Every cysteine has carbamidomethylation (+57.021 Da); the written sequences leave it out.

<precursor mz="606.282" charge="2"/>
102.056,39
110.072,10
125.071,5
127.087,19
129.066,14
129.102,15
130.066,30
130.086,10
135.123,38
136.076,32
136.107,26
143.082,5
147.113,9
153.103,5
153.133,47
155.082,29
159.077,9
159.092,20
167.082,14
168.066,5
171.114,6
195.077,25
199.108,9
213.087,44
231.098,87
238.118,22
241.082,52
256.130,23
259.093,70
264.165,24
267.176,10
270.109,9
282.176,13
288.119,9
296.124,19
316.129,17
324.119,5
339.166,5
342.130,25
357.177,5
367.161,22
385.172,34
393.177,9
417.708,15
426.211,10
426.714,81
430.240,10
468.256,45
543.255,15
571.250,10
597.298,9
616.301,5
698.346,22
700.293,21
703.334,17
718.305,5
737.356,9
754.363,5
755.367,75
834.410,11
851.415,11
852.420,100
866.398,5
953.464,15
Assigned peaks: {"153.13": "y1 +K(+6)", "282.18": "y2 +E", "468.26": "y3 +W", "597.30": "y4 +E", "698.35": "y5 +T", "755.37": "y6 +G", "852.42": "y7 +P", "426.71": "y7++", "953.46": "y8 +T", "259.09": "b2 +EE", "135.12": "y1-H2O", "136.11": "y1-NH3", "264.17": "y2-H2O", "737.36": "y6-H2O", "834.41": "y7-H2O", "417.71": "y7-H2O++", "241.08": "b2-H2O", "342.13": "b3-H2O", "102.06": "a1", "231.10": "a2", "127.09": "internal PG-CO", "155.08": "internal PG", "159.08": "internal GT", "171.11": "internal TP-CO", "199.11": "internal TP", "238.12": "internal TPG-H2O", "256.13": "internal TPG", "270.11": "internal GTE-H2O", "288.12": "internal GTE", "316.13": "internal EW", "357.18": "internal TPGT", "385.17": "internal ETPG", "571.25": "internal PGTEW", "700.29": "internal PGTEWE", "159.09": "imm. W"}
Sequence: EETPGTEWEK(+6), secure, 99%
Backbone bonds with an ion: 8 of 9 | Source protein: Clathrin light chain B (Cltb, Q6IRU5) | Protein positions: 185-194 | Protein's organism: Mus musculus

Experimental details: The biological source of the sample is Mus musculus. Sample details: treatment: germ-free. Proteolysis: trypsin. How were the ions fragmented? By HCD.